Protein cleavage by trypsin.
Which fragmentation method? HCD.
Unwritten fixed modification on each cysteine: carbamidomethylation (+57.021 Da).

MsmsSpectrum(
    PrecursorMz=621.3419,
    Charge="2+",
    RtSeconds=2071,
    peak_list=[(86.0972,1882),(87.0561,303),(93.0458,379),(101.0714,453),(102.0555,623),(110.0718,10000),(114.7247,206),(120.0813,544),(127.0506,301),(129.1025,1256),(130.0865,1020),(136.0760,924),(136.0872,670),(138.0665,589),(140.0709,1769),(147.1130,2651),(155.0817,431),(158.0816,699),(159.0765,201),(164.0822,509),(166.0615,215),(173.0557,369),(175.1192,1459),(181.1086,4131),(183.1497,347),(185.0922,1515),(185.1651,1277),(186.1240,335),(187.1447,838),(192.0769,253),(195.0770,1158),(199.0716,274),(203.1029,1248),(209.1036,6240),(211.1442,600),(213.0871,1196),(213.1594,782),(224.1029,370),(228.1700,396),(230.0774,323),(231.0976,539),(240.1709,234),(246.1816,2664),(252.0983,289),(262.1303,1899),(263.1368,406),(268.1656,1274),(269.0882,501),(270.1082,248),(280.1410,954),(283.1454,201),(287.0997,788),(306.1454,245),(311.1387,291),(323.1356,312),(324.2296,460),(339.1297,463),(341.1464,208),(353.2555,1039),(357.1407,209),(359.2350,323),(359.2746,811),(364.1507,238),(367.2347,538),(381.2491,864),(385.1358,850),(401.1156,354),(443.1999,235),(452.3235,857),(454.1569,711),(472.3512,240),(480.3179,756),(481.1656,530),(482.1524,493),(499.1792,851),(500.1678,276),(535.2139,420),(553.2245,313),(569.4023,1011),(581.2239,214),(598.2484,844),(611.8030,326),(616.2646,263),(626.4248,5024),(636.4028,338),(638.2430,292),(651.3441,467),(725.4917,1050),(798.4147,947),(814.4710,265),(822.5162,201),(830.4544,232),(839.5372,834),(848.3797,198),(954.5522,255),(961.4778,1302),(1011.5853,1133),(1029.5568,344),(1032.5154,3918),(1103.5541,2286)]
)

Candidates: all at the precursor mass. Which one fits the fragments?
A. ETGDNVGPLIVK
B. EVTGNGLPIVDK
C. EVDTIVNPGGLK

Choose A, ETGDNVGPLIVK. Looking at matched b and y ions, we get 10 for A, 1 for B and 1 for C.

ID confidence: 99%
Matched peaks: 86.10 -> immonium L/I, 87.06 -> immonium N, 102.06 -> a1, 129.10 -> y1-H2O, 130.09 -> y1-NH3, 147.11 -> y1, 203.10 -> a2, 213.09 -> b2-H2O, 228.17 -> y2-H2O, 231.10 -> b2, 246.18 -> y2, 268.17 -> internal-GPL, 270.11 -> b3-H2O, 287.10 -> internal-GDN, 324.23 -> internal-PLI, 367.23 -> internal-VGPL, 381.25 -> internal-GPLI, 385.14 -> b4-H2O, 472.35 -> y4, 499.18 -> b5-H2O, 500.17 -> b5-NH3, 569.40 -> y5, 598.25 -> b6-H2O, 616.26 -> b6, 626.42 -> y6, 725.49 -> y7, 822.52 -> y8-NH3, 839.54 -> y8, 1011.59 -> y10